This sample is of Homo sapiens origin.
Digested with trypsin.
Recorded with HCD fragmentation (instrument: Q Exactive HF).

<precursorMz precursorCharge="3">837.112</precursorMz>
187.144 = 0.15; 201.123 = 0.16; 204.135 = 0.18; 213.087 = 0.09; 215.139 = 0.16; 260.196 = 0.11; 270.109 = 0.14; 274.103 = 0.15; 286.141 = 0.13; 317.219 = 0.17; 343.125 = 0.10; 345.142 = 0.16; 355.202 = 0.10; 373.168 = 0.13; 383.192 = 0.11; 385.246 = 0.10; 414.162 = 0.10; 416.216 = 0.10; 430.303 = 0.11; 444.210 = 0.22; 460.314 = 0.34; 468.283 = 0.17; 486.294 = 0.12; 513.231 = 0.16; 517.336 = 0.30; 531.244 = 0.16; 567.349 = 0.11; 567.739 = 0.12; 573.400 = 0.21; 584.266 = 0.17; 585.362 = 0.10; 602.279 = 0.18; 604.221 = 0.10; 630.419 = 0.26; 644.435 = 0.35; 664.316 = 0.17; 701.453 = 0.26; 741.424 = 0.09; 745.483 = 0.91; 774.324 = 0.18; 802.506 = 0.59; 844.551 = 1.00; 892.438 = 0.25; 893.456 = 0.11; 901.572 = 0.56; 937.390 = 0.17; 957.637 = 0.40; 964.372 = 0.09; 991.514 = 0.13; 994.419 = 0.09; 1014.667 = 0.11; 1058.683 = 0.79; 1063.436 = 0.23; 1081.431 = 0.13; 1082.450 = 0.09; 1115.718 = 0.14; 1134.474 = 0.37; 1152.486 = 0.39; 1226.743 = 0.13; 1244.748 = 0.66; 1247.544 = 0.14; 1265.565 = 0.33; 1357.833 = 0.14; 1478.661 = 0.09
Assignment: no confident match
Measured neutral mass: 2508.314 Da